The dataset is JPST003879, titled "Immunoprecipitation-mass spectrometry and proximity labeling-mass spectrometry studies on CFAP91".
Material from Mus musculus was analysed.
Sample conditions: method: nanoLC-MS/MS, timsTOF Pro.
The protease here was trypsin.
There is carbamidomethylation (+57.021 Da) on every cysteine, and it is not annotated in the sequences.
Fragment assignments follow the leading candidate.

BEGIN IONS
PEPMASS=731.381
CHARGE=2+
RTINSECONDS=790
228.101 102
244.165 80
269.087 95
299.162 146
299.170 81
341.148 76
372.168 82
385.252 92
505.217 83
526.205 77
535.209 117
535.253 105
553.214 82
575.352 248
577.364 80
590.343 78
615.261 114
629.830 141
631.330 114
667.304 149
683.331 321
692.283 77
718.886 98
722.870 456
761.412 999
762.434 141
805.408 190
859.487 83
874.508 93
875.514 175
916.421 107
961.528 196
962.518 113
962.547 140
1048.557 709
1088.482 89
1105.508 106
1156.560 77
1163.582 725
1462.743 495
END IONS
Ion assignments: 244.165 y2 +PK | 575.352 y5 +FAI | 761.412 y7 +GE | 874.508 y8 +I | 961.528 y9 +S | 1048.557 y10 +S | 1163.582 y11 +D | 299.170 b3 +ANI | 1105.508 b11 | 629.830 y12-18^2 | 683.331 b7-18 | 1088.482 b11-17 | 722.870 p-17^2
Candidates, best first:
* ANIDSSIGEFAIPK (99%)
Mods: none; Chemical formula: C65H104N16O22; Monoisotopic mass: 1460.7511 Da; Share of listed intensity explained: 56%; Backbone bonds with an ion: 8 of 13; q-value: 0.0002; Precursor neutral mass: 1460.747 Da